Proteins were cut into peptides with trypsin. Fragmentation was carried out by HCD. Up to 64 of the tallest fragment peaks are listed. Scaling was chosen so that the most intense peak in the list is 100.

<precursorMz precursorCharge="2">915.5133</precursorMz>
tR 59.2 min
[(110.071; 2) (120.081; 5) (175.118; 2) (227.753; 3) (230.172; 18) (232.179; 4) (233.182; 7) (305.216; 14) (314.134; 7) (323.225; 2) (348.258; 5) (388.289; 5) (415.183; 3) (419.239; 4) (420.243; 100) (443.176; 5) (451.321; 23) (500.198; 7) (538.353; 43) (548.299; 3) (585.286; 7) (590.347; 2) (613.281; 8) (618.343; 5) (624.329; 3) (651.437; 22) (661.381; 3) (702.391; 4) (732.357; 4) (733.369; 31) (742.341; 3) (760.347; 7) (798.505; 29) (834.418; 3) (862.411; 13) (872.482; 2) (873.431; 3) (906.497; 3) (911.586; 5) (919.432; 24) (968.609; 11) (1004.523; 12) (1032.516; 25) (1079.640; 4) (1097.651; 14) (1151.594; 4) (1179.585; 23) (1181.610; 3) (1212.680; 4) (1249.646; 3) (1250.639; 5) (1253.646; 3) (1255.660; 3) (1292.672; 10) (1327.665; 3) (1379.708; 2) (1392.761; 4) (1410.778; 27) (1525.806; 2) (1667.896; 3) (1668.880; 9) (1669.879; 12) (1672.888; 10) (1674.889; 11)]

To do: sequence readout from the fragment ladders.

The neutral mass is 1829.012 Da for the 2+ precursor at m/z 915.5133.

The y series is read from the C-terminus and starts from water plus a proton (19.018):
y1 451.321: +432.303 = K(+304.21)
y2 538.353: +87.032 = S
y3 651.437: +113.084 = L/I
y4 798.505: +147.068 = F
y5 911.586: +113.081 = L/I
y6 968.609: +57.023 = G
y7 1097.651: +129.042 = E
y8 1212.680: +115.029 = D
y10 1410.778: +198.098 = a mass that would fit P + T
The gap from the last y ion to the whole peptide (MH+) is 419.24, which corresponds to D with the terminal +304.21

b ladder, starting at 1.007 for a proton, read from the N-terminus:
b1 420.243: +419.236 = D with the terminal +304.21
b3 618.343: +198.100 = a mass that would fit P + T
b4 733.369: +115.026 = D
b5 862.411: +129.042 = E
b6 919.432: +57.021 = G
b7 1032.516: +113.084 = L/I
b8 1179.585: +147.069 = F
b9 1292.672: +113.087 = L/I
b10 1379.708: +87.036 = S
Delta (MH+ - H2O - last b): 432.30 = K(+304.21)

Together the steps give (tmtpro)-D<198.100>DEGLFLSK(tmtpro), with each open stretch written as its mass. I and L are not distinguished.

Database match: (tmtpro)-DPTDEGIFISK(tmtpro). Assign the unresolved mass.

198.100 Da is PT, whose residues add up to 198.100.
Whole peptide: calculated 1829.007 Da, measured 1829.012.

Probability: 99%
Ions assigned:
420.24 → b1
538.35 → y2
733.37 → b4
798.51 → y4
1410.78 → y10
1032.52 → b7
919.43 → b6
1179.59 → b8
451.32 → y1
651.44 → y3
1097.65 → y7
305.22 → whole tag
862.41 → b5
1004.52 → a7
968.61 → y6
1292.67 → b9
613.28 → int. PTDEGI
314.13 → int. PTD
500.20 → int. PTDEG
443.18 → int. PTDE
120.08 → imm. F
618.34 → b3
911.59 → y5
1212.68 → y8
1079.64 → y7-H2O
1392.76 → y10-H2O
1151.59 → a8
415.18 → int. DEGI
834.42 → a5
590.35 → a3
1379.71 → b10